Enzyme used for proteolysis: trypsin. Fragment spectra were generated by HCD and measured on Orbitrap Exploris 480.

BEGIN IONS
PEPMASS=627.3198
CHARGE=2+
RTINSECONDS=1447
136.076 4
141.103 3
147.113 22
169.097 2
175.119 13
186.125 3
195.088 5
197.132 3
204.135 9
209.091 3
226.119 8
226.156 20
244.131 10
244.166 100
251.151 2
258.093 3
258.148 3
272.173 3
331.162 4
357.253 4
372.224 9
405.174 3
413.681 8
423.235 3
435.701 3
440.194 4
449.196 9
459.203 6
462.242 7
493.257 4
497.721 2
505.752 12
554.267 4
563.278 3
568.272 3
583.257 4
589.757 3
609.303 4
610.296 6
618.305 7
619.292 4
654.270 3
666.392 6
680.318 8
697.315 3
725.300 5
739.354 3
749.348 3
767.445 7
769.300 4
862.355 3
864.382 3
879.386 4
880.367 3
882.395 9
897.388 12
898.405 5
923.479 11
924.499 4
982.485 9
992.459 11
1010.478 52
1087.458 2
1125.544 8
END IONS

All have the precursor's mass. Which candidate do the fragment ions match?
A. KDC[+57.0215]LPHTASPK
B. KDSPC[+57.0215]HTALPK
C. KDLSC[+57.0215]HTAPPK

B: KDSPC[+57.0215]HTALPK.

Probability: 0.99
Peak annotations:
147.113 → y1 +K
244.166 → y2 +P
357.253 → y3 +L
666.392 → y6 +HTA
923.479 → y8 +PC[+57.0215]
462.242 → y8^2
505.752 → y9^2 +S
1125.544 → y10 +D
563.278 → y10^2
244.131 → b2 +KD
331.162 → b3 +S
725.300 → b6 +PC[+57.0215]H
413.681 → b7^2 +T
897.388 → b8 +A
449.196 → b8^2
1010.478 → b9 +L
554.267 → b10^2 +P
226.156 → y2-H2O
226.119 → b2-H2O
405.174 → b7-NH3^2
879.386 → b8-H2O
880.367 → b8-NH3
440.194 → b8-H2O^2
992.459 → b9-H2O
982.485 → a9
618.305 → parent-H2O^2
258.093 → int PC[+57.0215]
423.235 → int HTAL
680.318 → int PC[+57.0215]HTAL